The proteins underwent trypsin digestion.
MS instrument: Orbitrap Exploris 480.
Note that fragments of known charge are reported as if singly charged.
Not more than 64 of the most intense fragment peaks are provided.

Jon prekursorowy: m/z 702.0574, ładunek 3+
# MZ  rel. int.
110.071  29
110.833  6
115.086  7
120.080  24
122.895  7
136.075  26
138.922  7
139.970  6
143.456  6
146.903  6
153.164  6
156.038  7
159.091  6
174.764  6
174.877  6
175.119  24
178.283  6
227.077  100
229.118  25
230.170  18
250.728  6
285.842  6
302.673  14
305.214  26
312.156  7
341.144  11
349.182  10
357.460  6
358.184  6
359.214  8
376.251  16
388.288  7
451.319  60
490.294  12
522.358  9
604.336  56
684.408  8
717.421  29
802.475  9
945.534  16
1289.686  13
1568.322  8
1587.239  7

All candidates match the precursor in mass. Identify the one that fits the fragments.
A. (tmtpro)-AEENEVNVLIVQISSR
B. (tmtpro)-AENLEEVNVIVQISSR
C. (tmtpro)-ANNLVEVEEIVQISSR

Pick C, (tmtpro)-ANNLVEVEEIVQISSR. Ion types: b and y; matched: 4 for A, 4 for B and 8 for C.

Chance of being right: 99%
Annotation: 175.119: y1 +R | 349.182: y3 +SS | 802.475: y7 | 376.251: b1 +(tmtpro)-A | 490.294: b2 +N | 604.336: b3 +N | 717.421: b4 +L | 945.534: b6 +VE | 305.214: whole tag